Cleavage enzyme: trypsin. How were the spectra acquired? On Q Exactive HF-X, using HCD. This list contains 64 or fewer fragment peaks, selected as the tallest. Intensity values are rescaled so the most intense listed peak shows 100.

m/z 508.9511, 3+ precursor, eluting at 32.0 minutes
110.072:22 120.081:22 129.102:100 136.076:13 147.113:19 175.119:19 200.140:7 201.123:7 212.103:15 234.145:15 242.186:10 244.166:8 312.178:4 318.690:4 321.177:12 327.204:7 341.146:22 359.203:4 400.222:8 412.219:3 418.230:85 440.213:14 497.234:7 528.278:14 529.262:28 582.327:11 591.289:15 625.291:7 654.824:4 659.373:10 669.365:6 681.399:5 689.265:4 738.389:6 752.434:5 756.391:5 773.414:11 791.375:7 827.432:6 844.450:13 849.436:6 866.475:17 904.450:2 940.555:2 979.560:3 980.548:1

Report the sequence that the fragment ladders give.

From precursor m/z 508.9511 and charge 3+, the neutral mass comes to 1523.831 Da.

In the y series, reading runs from the C-terminus and begins at water plus a proton (19.018):
y1 147.113: +128.095 = K
y2 234.145: +87.032 = S
y3 321.177: +87.032 = S
y4 418.230: +97.053 = P
y6 659.373: +241.143 = a gap that fits L/I + Q (order open)
y7 773.414: +114.041 = N
y8 844.450: +71.036 = A
From the last y ion up to MH+: 680.39 = a gap that this step does not resolve

Starting from a proton (1.007), the b series reads from the N-terminus:
b2 242.186: +241.179 = a gap that fits K + L/I (order open)
b 582.327: +340.141 = a gap that this step does not resolve
b 681.399: +99.072 = V
b 752.434: +71.035 = A
b 866.475: +114.041 = N
b 979.560: +113.085 = L/I

From b 979.560, y 418.230 and the neutral mass: 128.06 = Q

The steps fix [gap 241.179][gap 340.141]VANLQPSSK, where a mass stands for residues that they leave open. Read L as L or I.

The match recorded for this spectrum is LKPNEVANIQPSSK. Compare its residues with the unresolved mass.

LK accounts for the 241.179 gap (calc. 241.179).
PNE accounts for the 340.141 gap (calc. 340.138).
The whole peptide comes to 1523.831 Da, against 1523.831 measured.

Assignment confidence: confident
Fragment annotation: 129.10 = y1-H2O | 147.11 = y1 | 212.10 = int. PN | 234.15 = y2 | 242.19 = b2 | 321.18 = y3 | 341.15 = int. PNE | 400.22 = y4-H2O | 418.23 = y4 | 440.21 = int. PNEV | 528.28 = y5-H2O | 529.26 = y5-NH3 | 582.33 = b5 | 625.29 = int. PNEVAN | 659.37 = y6 | 681.40 = b6 | 752.43 = b7 | 756.39 = y7-NH3 | 773.41 = y7 | 827.43 = y8-NH3 | 844.45 = y8 | 849.44 = b8-NH3 | 866.48 = b8 | 979.56 = b9